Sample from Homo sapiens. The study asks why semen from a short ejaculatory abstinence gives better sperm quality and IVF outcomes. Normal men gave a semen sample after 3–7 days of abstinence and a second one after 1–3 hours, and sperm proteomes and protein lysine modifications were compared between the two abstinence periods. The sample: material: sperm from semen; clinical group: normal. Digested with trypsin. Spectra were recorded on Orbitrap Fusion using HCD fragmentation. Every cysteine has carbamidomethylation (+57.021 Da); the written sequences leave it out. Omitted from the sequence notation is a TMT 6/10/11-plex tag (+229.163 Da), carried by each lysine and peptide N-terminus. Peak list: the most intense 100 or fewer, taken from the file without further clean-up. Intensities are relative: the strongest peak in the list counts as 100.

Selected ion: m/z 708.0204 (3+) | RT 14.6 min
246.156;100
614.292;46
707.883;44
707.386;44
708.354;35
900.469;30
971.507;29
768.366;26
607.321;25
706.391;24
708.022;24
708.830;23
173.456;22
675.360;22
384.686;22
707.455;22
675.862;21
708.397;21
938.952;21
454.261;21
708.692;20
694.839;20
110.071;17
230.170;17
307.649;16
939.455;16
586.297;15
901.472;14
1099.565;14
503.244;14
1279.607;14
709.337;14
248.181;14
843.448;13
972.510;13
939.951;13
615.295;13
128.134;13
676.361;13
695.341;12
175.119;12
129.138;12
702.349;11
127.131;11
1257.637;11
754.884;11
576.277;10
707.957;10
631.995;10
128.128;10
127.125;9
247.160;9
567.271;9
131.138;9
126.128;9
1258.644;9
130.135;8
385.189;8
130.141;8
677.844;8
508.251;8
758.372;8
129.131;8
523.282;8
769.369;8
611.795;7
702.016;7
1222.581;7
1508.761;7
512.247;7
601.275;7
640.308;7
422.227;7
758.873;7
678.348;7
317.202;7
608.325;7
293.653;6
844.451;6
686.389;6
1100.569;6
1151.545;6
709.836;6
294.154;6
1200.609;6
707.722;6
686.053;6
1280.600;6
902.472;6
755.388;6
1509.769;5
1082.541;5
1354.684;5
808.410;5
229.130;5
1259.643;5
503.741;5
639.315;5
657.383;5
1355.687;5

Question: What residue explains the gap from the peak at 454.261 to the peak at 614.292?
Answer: Delta = 160.031; match: cysteine (C) with carbamidomethylation (residue mass 160.031).

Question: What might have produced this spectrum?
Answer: SHCPGPGTQAGHVVFDAR
Estimated probability: 99%

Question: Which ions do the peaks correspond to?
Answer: {"175.119": "y1", "246.156": "y2", "508.251": "y4", "607.321": "y5", "706.391": "y6", "843.448": "y7", "422.227": "y7(2+)", "900.469": "y8", "971.507": "y9", "1099.565": "y10", "1200.609": "y11", "1257.637": "y12", "1354.684": "y13", "677.844": "y13(2+)", "1508.761": "y15", "754.884": "y15(2+)", "317.202": "b1", "454.261": "b2", "614.292": "b3", "307.649": "b3(2+)", "768.366": "b5", "384.686": "b5(2+)", "512.247": "b8(2+)", "1151.545": "b9", "576.277": "b9(2+)", "1222.581": "b10", "611.795": "b10(2+)", "1279.607": "b11", "640.308": "b11(2+)", "758.372": "b13(2+)", "938.952": "b16(2+)", "229.130": "y2-NH3", "1082.541": "y10-NH3", "503.244": "b8-H2O(2+)", "567.271": "b9-H2O(2+)", "586.297": "a3", "702.016": "p-H2O(3+)", "702.349": "p-NH3(3+)", "708.022": "p(3+)", "294.154": "internal GHV", "110.071": "imm H", "230.170": "intact tag", "126.128": "tag reporter", "127.125": "tag reporter", "127.131": "tag reporter", "128.128": "tag reporter", "128.134": "tag reporter", "129.131": "tag reporter", "129.138": "tag reporter", "130.135": "tag reporter", "130.141": "tag reporter", "131.138": "tag reporter", "247.160": "y2 13C", "385.189": "b5(2+) 13C", "503.741": "b8-H2O(2+) 13C", "608.325": "y5 13C", "615.295": "b3 13C", "678.348": "y13(2+) 13C", "708.354": "p(3+) 13C", "708.692": "p(3+) 13C2", "755.388": "y15(2+) 13C", "758.873": "b13(2+) 13C", "769.369": "b5 13C", "844.451": "y7 13C", "901.472": "y8 13C", "902.472": "y8 13C2", "939.455": "b16(2+) 13C", "939.951": "b16(2+) 13C2", "972.510": "y9 13C", "1100.569": "y10 13C", "1258.644": "y12 13C", "1259.643": "y12 13C2", "1280.600": "b11 13C", "1355.687": "y13 13C", "1509.769": "y15 13C"}

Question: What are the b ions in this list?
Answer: b1, b2, b3, b5, b8, b9, b10, b11, b13 and b16.

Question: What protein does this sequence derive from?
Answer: Uncharacterized protein SPEM3 (SPEM3, A0A1B0GUW6), residues 1141 to 1158.

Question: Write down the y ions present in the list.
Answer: y1, y2, y4, y5, y6, y7, y8, y9, y10, y11, y12, y13 and y15.